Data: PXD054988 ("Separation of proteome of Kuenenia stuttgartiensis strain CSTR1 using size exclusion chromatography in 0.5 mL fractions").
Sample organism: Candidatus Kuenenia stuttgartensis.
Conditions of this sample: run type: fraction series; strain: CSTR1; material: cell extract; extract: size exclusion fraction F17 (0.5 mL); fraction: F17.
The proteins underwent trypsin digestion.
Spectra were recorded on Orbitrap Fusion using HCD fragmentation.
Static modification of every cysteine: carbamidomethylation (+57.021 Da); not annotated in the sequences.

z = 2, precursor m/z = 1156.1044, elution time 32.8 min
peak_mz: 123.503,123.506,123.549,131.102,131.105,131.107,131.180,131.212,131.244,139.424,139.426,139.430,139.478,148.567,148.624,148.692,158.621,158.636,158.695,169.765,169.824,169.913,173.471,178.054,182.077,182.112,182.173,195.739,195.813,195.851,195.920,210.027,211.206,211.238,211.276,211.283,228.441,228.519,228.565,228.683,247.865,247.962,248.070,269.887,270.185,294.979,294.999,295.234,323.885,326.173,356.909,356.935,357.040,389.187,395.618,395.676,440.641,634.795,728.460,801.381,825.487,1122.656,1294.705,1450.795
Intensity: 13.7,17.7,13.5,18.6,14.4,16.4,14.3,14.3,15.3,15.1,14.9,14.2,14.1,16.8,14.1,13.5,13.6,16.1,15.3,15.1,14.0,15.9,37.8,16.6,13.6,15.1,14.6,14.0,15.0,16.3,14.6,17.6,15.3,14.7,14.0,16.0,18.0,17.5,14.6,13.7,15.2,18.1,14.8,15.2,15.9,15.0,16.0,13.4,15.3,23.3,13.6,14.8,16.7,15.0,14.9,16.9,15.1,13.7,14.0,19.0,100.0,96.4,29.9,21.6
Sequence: MGVTPIDFGVGDPTVPTPEIIR - tentative
Neutral mass: 2310.194 Da
Peak labels:
internal PID	326.17
b4	389.19
y7	825.49
y10	1122.66
y12	1294.71
y14	1450.80